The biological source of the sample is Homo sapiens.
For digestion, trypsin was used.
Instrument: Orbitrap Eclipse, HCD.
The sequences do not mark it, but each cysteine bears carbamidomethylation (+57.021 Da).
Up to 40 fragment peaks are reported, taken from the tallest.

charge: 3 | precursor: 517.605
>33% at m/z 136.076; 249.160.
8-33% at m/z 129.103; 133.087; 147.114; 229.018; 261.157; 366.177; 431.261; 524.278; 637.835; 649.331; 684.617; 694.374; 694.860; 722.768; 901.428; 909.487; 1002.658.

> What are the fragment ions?
y1 +K = 147.114, y2 +N = 261.157, y4 +GI = 431.261, y6 +SM = 649.331, y8 +FL = 909.487, y11++ +LDH = 637.835, y12++ +L = 694.374, y1-H2O = 129.103, a2 = 249.160, int(LDH) = 366.177, imm(Y) = 136.076

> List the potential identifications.
#1 YLLDHFLSMGINK (0.99)

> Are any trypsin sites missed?
There are none.

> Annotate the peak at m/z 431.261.
That peak, m/z 431.261, is y4: the last 4 residues (GINK), charge 1+.

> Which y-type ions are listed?
y1, y2, y4, y6, y8, y11 and y12.

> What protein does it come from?
Kinesin-like protein KIF21A (KIF21A, Q7Z4S6), residues 1039 to 1051.